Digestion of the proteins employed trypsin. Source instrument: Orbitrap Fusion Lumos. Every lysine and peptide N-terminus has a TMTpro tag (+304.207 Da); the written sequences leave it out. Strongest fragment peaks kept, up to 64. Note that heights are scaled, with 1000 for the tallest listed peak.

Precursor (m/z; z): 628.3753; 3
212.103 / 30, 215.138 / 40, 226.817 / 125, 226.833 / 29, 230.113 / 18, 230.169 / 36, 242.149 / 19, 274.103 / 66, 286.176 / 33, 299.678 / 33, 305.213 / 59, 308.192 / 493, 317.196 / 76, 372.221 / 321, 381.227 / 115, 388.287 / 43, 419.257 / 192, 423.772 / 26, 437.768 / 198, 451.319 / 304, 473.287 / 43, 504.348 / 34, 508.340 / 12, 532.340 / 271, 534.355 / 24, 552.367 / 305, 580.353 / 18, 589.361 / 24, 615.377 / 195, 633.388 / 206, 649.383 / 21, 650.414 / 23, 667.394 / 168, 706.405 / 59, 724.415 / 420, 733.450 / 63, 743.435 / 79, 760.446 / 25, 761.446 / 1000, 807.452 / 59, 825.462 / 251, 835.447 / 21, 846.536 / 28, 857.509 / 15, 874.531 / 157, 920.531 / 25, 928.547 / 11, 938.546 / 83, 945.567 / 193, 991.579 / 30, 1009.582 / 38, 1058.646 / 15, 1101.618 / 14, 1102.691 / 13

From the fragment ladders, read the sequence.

With m/z 628.3753 and charge 3+, the precursor has a neutral mass of 1882.104 Da.

y series, read from the C-terminus, starting from water plus a proton (19.018):
y1 451.319: +432.301 = K(+304.21)
y2 552.367: +101.048 = T
y3 667.394: +115.027 = D
y4 724.415: +57.021 = G
y5 825.462: +101.047 = T
y6 938.546: +113.084 = L/I
y7 1009.582: +71.036 = A
End of the y ladder to MH+: 873.53 = residues left unassigned

The b ions, taken from the N-terminus, build up from a proton (1.007):
b1 419.257: +418.250 = N with the terminal +304.21
b2 532.340: +113.083 = L/I
b3 633.388: +101.048 = T
b4 761.446: +128.058 = Q
b5 874.531: +113.085 = L/I
b6 945.567: +71.036 = A
b7 1058.646: +113.079 = L/I

Matched to NLTQIALTGDTK, 1882.102 Da calc. Note that the steps do not separate L from I.

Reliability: 0.99
Peak labels:
mz,ion
761.45,b4
724.42,y4
552.37,y2
451.32,y1
532.34,b2
825.46,y5
633.39,b3
615.38,b3-H2O
945.57,b6
419.26,b1
667.39,y3
874.53,b5
938.55,y6
743.44,b4-H2O
274.10,internal TGD
733.45,a4
305.21,intact tag
706.41,y4-H2O
807.45,y5-H2O
215.14,internal LT
1009.58,y7
504.35,a2
286.18,internal ALT
991.58,y7-H2O
212.10,internal TQ-H2O
846.54,a5
920.53,y6-H2O
534.36,y2-H2O
649.38,y3-H2O
242.15,internal QI
230.11,internal TQ
1058.65,b7
857.51,b5-NH3
928.55,b6-NH3